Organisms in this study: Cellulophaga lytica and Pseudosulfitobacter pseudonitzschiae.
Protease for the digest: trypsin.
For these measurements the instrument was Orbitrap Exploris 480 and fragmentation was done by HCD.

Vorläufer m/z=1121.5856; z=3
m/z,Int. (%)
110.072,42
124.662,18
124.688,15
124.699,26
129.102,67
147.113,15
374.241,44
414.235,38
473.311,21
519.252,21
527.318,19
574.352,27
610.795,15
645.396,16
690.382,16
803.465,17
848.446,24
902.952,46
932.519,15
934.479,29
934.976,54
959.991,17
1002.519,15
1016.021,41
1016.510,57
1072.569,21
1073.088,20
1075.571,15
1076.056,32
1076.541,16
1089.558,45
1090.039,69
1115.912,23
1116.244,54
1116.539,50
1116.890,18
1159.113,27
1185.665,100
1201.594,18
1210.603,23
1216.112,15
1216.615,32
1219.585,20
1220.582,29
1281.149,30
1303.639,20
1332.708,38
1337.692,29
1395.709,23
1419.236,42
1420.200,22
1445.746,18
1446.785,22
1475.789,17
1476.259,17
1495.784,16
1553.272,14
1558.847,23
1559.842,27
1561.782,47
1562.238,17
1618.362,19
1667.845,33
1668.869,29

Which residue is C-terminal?
Lysine [K].

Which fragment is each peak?
y1 +K 147.113, y4 +GGL 374.241, y5 +V 473.311, y6 +T 574.352, y7 +A 645.396, y12 1185.665, y13 +F 1332.708, y14 +Y 1495.784, y16 +GD 1667.845, y17++ +H 902.952, y20++ +ILL 1072.569, y23++ +DGD 1216.112, b4 414.235, b5 +L 527.318, b6 +Y 690.382, b7 +L 803.465, b8 +E 932.519, b11 +DGD 1219.585, b13 +IL 1445.746, b14 +L 1558.847, b15++ +H 848.446, b17++ +GD 934.479, b18++ +Y 1016.021, b19++ +F 1089.558, y1-H2O 129.102, b11-H2O 1201.594, precursor-NH3+++ 1115.912, Imm-H 110.072, b17++ isotope 934.976, precursor-NH3+++ isotope 1116.244, y23++ isotope 1216.615, b11 isotope 1220.582, b14 isotope 1559.842

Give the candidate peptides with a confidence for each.
KLGDLYLEDGDILLHGDYFPGSWLATVGGLK 99%